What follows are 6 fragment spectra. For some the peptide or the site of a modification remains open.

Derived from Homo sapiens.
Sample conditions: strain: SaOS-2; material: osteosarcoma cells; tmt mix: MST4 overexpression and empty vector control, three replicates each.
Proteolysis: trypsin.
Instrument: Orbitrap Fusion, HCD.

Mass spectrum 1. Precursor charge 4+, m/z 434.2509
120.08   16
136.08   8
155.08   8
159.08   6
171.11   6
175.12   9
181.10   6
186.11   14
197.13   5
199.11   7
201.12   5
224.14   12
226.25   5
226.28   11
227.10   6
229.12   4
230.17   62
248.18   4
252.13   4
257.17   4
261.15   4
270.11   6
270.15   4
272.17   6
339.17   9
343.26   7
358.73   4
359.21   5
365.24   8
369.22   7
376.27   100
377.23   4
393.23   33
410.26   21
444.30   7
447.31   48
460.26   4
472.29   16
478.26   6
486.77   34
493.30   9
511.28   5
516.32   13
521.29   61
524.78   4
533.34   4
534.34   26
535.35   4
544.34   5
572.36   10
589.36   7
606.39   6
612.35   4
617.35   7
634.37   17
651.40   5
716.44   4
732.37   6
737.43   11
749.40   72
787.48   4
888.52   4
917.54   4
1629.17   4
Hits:
* (+229.16)-YQLDPTAS(-18.01)ISAK(+229.16), 85%
Backbone bonds with an ion: 10 of 11 | Organism: Homo sapiens | Order not shown by the fragments: S8-I9
Marked peaks: imm. Y = 136.08 | int SA = 159.08 | int PT-CO = 171.11 | int PT-H2O = 181.10 | int PT = 199.11 | int IS = 201.12 | int LD = 229.12 | intact tag = 230.17 | int PTA-H2O = 252.13 | int PTA = 270.15 | int PTAS(-18.01) = 339.17 | y5²⁺ = 358.73 | a1 = 365.24 | y1 = 376.27 | b1 = 393.23 | y2 = 447.31 | y8²⁺ = 493.30 | b2 = 521.29 | y3 = 534.34 | a3 = 606.39 | b3-NH3 = 617.35 | b3 = 634.37 | y5 = 716.44 | b4-NH3 = 732.37 | b4 = 749.40 | y6 = 787.48 | y7 = 888.52

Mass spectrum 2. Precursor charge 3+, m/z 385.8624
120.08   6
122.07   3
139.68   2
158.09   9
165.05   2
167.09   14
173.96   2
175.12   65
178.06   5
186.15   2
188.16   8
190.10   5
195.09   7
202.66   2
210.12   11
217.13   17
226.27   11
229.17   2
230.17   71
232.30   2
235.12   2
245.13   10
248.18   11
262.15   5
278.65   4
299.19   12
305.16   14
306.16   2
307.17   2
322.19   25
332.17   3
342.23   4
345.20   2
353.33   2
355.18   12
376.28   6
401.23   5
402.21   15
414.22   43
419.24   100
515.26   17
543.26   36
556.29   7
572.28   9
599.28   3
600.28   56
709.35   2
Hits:
* (+229.16)-S(-18.01)DEGHPFR, 75%
* (+229.16)-SD(-18.01)EGHPFR, 10%
Organism: Homo sapiens
Marked peaks, taking the likeliest candidate: imm. F = 120.08 | y1-NH3 = 158.09 | int GH-CO = 167.09 | y1 = 175.12 | int GH = 195.09 | y3²⁺ = 210.12 | int PF-CO = 217.13 | intact tag = 230.17 | int PF = 245.13 | y4²⁺ = 278.65 | b1 = 299.19 | y2-NH3 = 305.16 | y5²⁺ = 307.17 | y2 = 322.19 | y3-H2O = 401.23 | y3-NH3 = 402.21 | b2 = 414.22 | y3 = 419.24 | a3 = 515.26 | b3 = 543.26 | y4 = 556.29 | a4 = 572.28 | b4 = 600.28

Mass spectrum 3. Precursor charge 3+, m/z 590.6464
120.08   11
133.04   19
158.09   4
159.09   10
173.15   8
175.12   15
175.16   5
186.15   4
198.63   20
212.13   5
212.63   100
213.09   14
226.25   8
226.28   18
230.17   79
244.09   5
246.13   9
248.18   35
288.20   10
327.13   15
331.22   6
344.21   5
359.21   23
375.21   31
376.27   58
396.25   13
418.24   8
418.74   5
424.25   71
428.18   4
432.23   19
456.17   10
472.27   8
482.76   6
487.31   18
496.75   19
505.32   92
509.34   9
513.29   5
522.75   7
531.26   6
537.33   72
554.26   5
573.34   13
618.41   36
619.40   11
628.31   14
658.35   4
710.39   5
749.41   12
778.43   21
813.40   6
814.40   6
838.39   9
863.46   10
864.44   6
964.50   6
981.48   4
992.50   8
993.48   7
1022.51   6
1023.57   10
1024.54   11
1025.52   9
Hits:
* (+229.16)-H(+57.02)LPDNEC(+57.02)IEK(+229.16), 90%
Backbone bonds with an ion: 8 of 9 | Organism: Homo sapiens | Order not shown by the fragments: P3-D4
Marked peaks: imm. C(cam) = 133.04 | b1²⁺ = 212.63 | int PD = 213.09 | intact tag = 230.17 | int NE = 244.09 | int PDN = 327.13 | b4²⁺ = 375.21 | y1 = 376.27 | a1 = 396.25 | b1 = 424.25 | b5²⁺ = 432.23 | int PDNE = 456.17 | y2-H2O = 487.31 | b6²⁺ = 496.75 | y2 = 505.32 | a2 = 509.34 | b2 = 537.33 | y3 = 618.41 | b4 = 749.41 | y4 = 778.43 | b5 = 863.46 | a6 = 964.50 | b6 = 992.50

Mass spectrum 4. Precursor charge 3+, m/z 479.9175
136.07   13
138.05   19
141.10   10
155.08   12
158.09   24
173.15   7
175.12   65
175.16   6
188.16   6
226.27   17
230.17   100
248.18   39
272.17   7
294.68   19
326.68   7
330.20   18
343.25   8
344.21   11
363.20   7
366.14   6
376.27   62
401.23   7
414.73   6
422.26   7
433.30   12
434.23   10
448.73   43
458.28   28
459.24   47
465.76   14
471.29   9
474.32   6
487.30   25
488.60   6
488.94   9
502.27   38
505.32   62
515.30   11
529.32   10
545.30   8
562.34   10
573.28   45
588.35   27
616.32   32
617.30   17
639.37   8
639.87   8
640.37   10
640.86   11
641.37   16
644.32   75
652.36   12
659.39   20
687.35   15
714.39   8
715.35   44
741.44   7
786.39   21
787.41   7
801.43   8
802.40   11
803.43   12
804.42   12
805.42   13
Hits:
* (+229.16)-NN(+0.98)GGAAAM(+15.99)EK(+229.16), 98%
Backbone bonds with an ion: 8 of 9 | Organism: Homo sapiens | Order not shown by the fragments: none
Marked peaks: intact tag = 230.17 | y3-CH4SO²⁺ = 294.68 | y3²⁺ = 326.68 | b1 = 344.21 | y1 = 376.27 | b2 = 459.24 | y2-H2O = 487.30 | y2 = 505.32 | b4 = 573.28 | y3-CH4SO = 588.35 | a5 = 616.32 | b5 = 644.32 | y3 = 652.36 | y4-CH4SO = 659.39 | b6 = 715.35 | b7 = 786.39

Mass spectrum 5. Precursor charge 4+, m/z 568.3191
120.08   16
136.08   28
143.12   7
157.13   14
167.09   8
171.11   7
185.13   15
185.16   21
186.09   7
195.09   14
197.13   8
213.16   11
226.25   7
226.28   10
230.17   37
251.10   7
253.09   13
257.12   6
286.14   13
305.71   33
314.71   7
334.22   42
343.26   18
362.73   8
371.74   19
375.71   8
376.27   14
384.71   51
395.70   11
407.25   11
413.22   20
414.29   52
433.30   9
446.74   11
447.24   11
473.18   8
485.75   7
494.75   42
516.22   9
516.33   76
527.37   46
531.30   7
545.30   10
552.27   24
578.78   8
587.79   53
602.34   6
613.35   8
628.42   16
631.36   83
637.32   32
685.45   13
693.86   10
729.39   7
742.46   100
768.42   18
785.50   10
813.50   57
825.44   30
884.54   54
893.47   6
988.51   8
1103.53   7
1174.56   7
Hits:
* (+229.16)-IALTGGAALVADYGHDGT(-18.01)K(+229.16), 90%
Backbone bonds with an ion: 16 of 18 | Organism: Homo sapiens | Order not shown by the fragments: I1-A2, G17-T18
Marked peaks: imm. Y = 136.08 | int VA-CO = 143.12 | int AL-CO = 157.13 | int GH-CO = 167.09 | int VA = 171.11 | int AL = 185.13 | int LV-CO = 185.16 | int GGA = 186.09 | int GH = 195.09 | int LV = 213.16 | intact tag = 230.17 | int HD = 253.09 | int GGAA = 257.12 | int VAD = 286.14 | y5-H2O²⁺ = 375.71 | y1 = 376.27 | y5²⁺ = 384.71 | y6²⁺ = 413.22 | b2 = 414.29 | int DYGH = 473.18 | y7-H2O²⁺ = 485.75 | y7²⁺ = 494.75 | y3 = 516.33 | b3 = 527.37 | y8²⁺ = 552.27 | y9-H2O²⁺ = 578.78 | y9²⁺ = 587.79 | y4-H2O = 613.35 | b4 = 628.42 | y4 = 631.36 | y10²⁺ = 637.32 | b5 = 685.45 | y11²⁺ = 693.86 | y12²⁺ = 729.39 | b6 = 742.46 | y5 = 768.42 | a7 = 785.50 | b7 = 813.50 | y6 = 825.44 | b8 = 884.54 | y7 = 988.51 | y8 = 1103.53 | y9 = 1174.56

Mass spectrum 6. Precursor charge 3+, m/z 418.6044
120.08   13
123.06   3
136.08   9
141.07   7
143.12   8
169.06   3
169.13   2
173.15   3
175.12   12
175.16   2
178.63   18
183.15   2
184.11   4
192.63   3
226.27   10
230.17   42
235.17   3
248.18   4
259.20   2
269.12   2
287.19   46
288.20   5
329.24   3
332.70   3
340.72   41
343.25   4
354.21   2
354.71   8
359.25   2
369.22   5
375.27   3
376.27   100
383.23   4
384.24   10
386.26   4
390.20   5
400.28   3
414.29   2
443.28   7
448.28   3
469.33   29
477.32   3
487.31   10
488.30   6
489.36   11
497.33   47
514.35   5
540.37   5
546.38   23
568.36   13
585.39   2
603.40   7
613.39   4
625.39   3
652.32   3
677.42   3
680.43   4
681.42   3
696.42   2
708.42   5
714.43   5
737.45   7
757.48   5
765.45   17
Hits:
* (+229.16)-GPLAT(-18.01)GGIK(+229.16), 90%
Backbone bonds with an ion: 8 of 8 | Order not shown by the fragments: none
Marked peaks: int T(-18.01)G-H2O = 123.06 | int T(-18.01)G = 141.07 | intact tag = 230.17 | a1 = 259.20 | int AT(-18.01)GG = 269.12 | b1 = 287.19 | y1-NH3 = 359.25 | y1 = 376.27 | b2 = 384.24 | a3 = 469.33 | y2 = 489.36 | b3 = 497.33 | a4 = 540.37 | y3 = 546.38 | b4 = 568.36 | y4-H2O = 585.39 | y4 = 603.40 | a6 = 680.43 | b6 = 708.42 | a7 = 737.45 | y6 = 757.48 | b7 = 765.45